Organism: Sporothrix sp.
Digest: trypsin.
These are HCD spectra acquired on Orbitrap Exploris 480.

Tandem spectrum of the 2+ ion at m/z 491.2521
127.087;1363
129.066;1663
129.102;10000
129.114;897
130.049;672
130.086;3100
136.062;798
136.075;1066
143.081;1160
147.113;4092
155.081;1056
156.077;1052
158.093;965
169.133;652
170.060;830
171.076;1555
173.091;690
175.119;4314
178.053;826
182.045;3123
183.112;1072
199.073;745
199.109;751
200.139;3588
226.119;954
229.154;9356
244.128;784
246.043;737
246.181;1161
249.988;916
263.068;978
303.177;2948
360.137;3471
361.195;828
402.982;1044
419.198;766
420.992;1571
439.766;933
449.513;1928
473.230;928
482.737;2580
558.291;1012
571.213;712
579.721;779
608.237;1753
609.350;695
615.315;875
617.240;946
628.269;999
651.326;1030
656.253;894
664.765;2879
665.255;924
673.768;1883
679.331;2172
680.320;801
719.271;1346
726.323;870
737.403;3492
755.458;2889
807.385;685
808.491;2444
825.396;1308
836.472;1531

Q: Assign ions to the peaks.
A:
175.119: y1 +R
303.177: y2 +Q
726.323: y5 +YME
825.396: y6 +V
679.331: b5
807.385: b6 +Q
158.093: y1-NH3
129.114: a1
651.326: a5
482.737: precursor-NH3++
136.075: imm Y

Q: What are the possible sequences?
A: RVYMEQR
How sure: 0.95

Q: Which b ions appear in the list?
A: b5 and b6.